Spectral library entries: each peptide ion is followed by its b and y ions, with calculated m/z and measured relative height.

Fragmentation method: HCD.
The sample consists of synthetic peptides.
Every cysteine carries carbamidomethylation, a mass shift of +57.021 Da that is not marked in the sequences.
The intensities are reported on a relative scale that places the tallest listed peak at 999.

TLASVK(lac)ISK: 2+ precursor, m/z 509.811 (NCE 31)
147.113 133 y1
215.139 592 b2
234.145 175 y2
286.176 74 b3
347.229 152 y3
373.208 38 b4
402.745 11 y7++
547.345 132 y4
646.413 62 y5
733.445 367 y6
804.483 999 y7

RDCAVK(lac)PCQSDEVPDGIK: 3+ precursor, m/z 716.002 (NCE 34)
147.113 224 y1
260.197 57 y2
272.135 47 b2
317.218 269 y3
432.245 49 y4
529.298 999 y5
628.366 165 y6
757.409 152 y7
872.436 162 y8
959.468 482 y9
1087.527 122 y10

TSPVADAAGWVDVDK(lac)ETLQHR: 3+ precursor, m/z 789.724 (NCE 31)
175.119 999 y1
189.087 235 b2
286.140 345 b3
312.178 405 y2
327.688 29 y5++
385.208 657 b4
440.236 492 y3
492.267 142 y7++
549.781 22 y8++
553.320 164 y4
599.315 212 y9++
654.368 135 y5
783.411 263 y6
799.402 170 y12++
827.913 218 y13++
857.402 11 b16++
863.431 198 y14++
898.950 47 y15++
964.468 12 b18++
983.527 191 y7
991.982 151 y17++
1098.554 315 y8
1312.649 289 y10
1411.718 57 y11
1654.818 112 y13

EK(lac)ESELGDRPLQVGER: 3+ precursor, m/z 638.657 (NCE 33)
175.119 202 y1
330.166 114 b2
459.209 22 b3
460.251 159 y4
477.778 236 y8++
535.291 48 y9++
563.802 428 y10++
588.310 23 y5
620.344 391 y11++
684.865 168 y12++
728.381 772 y13++
792.902 999 y14++
798.447 130 y7

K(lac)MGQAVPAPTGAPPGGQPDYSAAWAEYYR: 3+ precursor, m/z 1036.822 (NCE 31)
175.119 126 y1
251.126 9 y3++
332.164 27 b2
338.182 38 y2
344.178 4 b6++
392.705 7 b7++
428.223 3 b8++
444.206 16 y6++
476.750 5 b9++
501.246 69 y3
515.243 25 y8++
517.244 29 b4
527.273 22 b10++
588.281 63 b5
591.303 9 b12++
630.288 39 y4
687.349 238 b6
688.356 73 b14++
701.325 75 y5
746.331 90 y12++
784.402 14 b7
809.406 7 b17++
838.871 12 y14++
855.439 69 b8
887.405 103 y6
915.446 24 b19++
915.908 61 y16++
958.442 91 y7
964.434 999 y17++
999.953 3 y18++
1028.463 39 y19++
1029.479 115 y8
1110.561 17 b11
1116.511 51 y9
1127.514 23 y21++
1163.032 2 y22++
1181.598 150 b12
1211.559 88 y23++
1261.093 3 y24++
1279.574 49 y10
1432.725 2 b15
1454.672 34 y28++
1467.674 8 b28++
1489.747 5 b16
1491.654 162 y12
1619.713 3 y13
1676.734 7 y14
1733.755 1 y15
1830.808 47 y16
1927.861 15 y17

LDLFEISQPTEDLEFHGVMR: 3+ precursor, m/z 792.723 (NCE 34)
175.119 520 y1
229.118 523 b2
300.158 80 y5++
306.159 97 y2
342.202 293 b3
462.249 355 y4
489.271 65 b4
599.308 342 y5
616.790 67 y10++
618.313 82 b5
667.314 97 y11++
715.840 715 y12++
746.377 364 y6
875.419 322 y7
988.503 251 y8
1103.530 205 y9
1232.573 121 y10
1333.620 221 y11
1430.673 999 y12

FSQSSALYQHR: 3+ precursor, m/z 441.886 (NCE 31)
156.593 17 y2++
175.119 999 y1
235.108 177 b2
302.154 234 y4++
312.178 364 y2
358.696 65 y5++
394.214 105 y6++
437.730 203 y7++
440.236 290 y3
481.246 269 y8++
588.791 154 y10++
603.300 552 y4
608.267 9 b6
716.384 182 y5
787.421 68 y6
874.453 213 y7
884.415 5 b8
961.485 268 y8

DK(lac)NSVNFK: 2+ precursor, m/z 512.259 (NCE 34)
147.113 247 y1
294.181 355 y2
316.150 338 b2
408.224 508 y3
430.193 111 b3
454.745 49 y7++
507.293 190 y4
517.225 43 b4
594.325 410 y5
616.294 13 b5
708.367 999 y6
908.484 22 y7

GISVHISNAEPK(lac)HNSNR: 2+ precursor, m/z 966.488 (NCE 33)
171.113 75 b2
175.119 74 y1
258.145 160 b3
289.162 17 y2
376.194 56 y3
490.237 114 y4
494.272 439 b5
607.356 210 b6
627.296 120 y5
663.313 20 y11++
694.388 41 b7
719.855 27 y12++
788.385 190 y13++
808.431 26 b8
827.412 20 y6
837.919 21 y14++
879.468 63 b9
881.435 58 y15++
924.465 717 y7
1008.511 105 b10
1053.507 173 y8
1124.544 166 y9
1238.587 192 y10
1305.680 20 b12
1325.619 999 y11
1438.703 422 y12
1575.762 160 y13

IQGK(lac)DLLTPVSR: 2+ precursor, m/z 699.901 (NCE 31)
175.119 139 y1
242.150 599 b2
262.151 106 y2
299.171 140 b3
361.219 20 y3
364.203 2 b6++
393.248 3 y7++
458.272 865 y4
499.287 72 b4
550.819 3 y9++
559.320 496 y5
614.314 100 b5
643.359 26 y11++
672.404 384 y6
727.398 52 b6
785.488 305 y7
840.483 21 b7
900.515 539 y8
941.530 16 b8
1038.583 3 b9
1100.631 83 y9
1137.651 2 b10
1157.652 999 y10
1224.683 1 b11
1285.711 15 y11